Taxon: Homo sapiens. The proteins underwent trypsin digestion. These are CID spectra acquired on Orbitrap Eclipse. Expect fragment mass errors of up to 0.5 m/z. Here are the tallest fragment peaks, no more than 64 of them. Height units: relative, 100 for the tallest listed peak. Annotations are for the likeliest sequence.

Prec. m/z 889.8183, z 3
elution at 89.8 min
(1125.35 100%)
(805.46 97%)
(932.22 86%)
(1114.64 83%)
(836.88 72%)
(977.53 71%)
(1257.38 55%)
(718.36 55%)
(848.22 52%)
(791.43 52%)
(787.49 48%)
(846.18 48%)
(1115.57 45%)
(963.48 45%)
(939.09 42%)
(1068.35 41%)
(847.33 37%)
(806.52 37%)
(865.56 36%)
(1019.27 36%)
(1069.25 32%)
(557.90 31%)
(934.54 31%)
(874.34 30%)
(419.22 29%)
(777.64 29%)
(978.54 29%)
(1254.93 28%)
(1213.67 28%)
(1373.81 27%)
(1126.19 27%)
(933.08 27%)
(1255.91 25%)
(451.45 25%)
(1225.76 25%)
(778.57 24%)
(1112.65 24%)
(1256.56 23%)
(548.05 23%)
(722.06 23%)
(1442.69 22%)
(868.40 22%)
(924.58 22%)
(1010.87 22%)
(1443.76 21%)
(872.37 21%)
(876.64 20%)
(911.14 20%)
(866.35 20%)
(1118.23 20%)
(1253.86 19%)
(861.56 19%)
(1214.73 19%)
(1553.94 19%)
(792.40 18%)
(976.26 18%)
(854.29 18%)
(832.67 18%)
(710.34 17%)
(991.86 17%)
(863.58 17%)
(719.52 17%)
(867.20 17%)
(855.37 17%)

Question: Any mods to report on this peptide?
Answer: Yes, it carries a TMTpro tag on the N-terminus and carbamidomethylation on C16.

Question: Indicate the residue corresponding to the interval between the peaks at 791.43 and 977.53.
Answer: Spacing 186.10 -> tryptophan (W), residue mass 186.08.

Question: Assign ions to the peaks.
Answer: 419.22 = y3+ +PFR, 791.43 = y6+ +C[Carbamidomethyl]VL, 977.53 = y7+ +W, 1114.64 = y8+ +H, 557.90 = y8++, 1213.67 = y9+ +V, 1442.69 = y11+ +TQ, 722.06 = y11++, 932.22 = y15++, 718.36 = b5+, 805.46 = b6+ +S, 1112.65 = b9+ +PPL, 1225.76 = b10+ +I, 1553.94 = b13+ +TQV, 777.64 = b13++, 846.18 = b14++ +H, 939.09 = b15++ +W, 1019.27 = b16++ +C[Carbamidomethyl], 1068.35 = b17++ +V, 1125.35 = b18++ +L, 719.52 = b5+ isotope, 792.40 = y6+ isotope, 806.52 = b6+ isotope, 978.54 = y7+ isotope, 1115.57 = y8+ isotope, 1214.73 = y9+ isotope, 1443.76 = y11+ isotope

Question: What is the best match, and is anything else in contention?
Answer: [TMTpro]-EGAGVSPPLITQVHWC[Carbamidomethyl]VLPFR, 99%

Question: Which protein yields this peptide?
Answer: WD repeat-containing protein 54 (WDR54, Q9H977), residues 63 to 83.

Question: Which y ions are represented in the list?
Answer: y3, y6, y7, y8, y9, y11 and y15.

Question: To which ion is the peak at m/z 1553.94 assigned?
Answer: Assignment for m/z 1553.94: b13+, i.e. the first 13 residues (EGAGVSPPLITQV), charge 1+.